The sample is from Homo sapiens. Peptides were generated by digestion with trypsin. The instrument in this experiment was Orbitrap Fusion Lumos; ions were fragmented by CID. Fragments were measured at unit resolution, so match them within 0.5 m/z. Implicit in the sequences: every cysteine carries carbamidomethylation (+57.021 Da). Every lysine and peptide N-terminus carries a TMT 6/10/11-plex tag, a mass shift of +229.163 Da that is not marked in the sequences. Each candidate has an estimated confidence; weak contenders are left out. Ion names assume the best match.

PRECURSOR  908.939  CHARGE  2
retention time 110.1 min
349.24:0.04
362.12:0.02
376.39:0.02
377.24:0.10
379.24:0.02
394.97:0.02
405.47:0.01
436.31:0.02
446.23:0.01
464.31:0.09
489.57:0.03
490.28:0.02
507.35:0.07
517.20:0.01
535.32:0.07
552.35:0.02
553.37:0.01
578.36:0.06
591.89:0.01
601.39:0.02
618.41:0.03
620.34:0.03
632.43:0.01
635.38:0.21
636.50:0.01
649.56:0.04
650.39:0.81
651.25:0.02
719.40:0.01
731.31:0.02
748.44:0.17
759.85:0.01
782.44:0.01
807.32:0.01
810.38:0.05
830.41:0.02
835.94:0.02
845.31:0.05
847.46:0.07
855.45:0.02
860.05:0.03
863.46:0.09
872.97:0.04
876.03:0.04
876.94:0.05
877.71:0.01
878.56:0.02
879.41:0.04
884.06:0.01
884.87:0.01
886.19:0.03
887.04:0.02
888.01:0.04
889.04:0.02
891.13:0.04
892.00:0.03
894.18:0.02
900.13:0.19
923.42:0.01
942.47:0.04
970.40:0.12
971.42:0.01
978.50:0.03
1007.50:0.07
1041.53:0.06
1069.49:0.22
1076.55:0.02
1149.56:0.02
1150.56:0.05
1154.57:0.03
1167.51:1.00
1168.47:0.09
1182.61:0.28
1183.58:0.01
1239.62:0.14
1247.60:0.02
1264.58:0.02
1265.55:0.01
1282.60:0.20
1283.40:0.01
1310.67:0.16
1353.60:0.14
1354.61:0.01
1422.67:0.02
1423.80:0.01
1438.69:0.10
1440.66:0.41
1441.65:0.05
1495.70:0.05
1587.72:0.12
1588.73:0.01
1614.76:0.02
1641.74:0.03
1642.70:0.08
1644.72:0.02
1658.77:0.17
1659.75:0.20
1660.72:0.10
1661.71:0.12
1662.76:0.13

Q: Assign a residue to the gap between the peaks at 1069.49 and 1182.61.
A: The peaks are 113.12 apart, matching leucine or isoleucine (L/I) with residue mass 113.08.

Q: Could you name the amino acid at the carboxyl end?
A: Arginine (R)

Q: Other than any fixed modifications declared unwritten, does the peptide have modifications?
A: No reportable modification.

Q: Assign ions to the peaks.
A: 349.24 a1+, 377.24 b1+, 379.24 y3+, 436.31 a2+, 464.31 b2+, 490.28 y4-NH3+, 535.32 b3+, 578.36 y5+, 618.41 y6-NH3+, 635.38 y6+, 636.50 y6+ iso1, 650.39 b4+, 651.25 b4+ iso1, 731.31 y7-NH3+, 748.44 y7+, 810.38 b5+, 847.46 y8+, 900.13 parent-H2O++, 942.47 a6+, 970.40 b6+, 971.42 b6+ iso1, 1007.50 y9+, 1041.53 a7+, 1069.49 b7+, 1150.56 y10-NH3+, 1154.57 a8+, 1167.51 y10+, 1168.47 y10+ iso1, 1182.61 b8+, 1183.58 b8+ iso1, 1239.62 b9+, 1282.60 y11+, 1283.40 y11+ iso1, 1310.67 b10+, 1353.60 y12+, 1354.61 y12+ iso1, 1422.67 y13-H2O+, 1423.80 y13-H2O+ iso1, 1438.69 b11+, 1440.66 y13+, 1441.65 y13+ iso1, 1495.70 b12+, 1614.76 a13+, 1642.70 b13+

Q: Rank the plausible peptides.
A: FSADCCVLGAQGFR [near certain]

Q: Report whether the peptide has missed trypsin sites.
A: Missed cleavages: none.

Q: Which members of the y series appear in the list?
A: y3, y5, y6, y7, y8, y9, y10, y11, y12 and y13.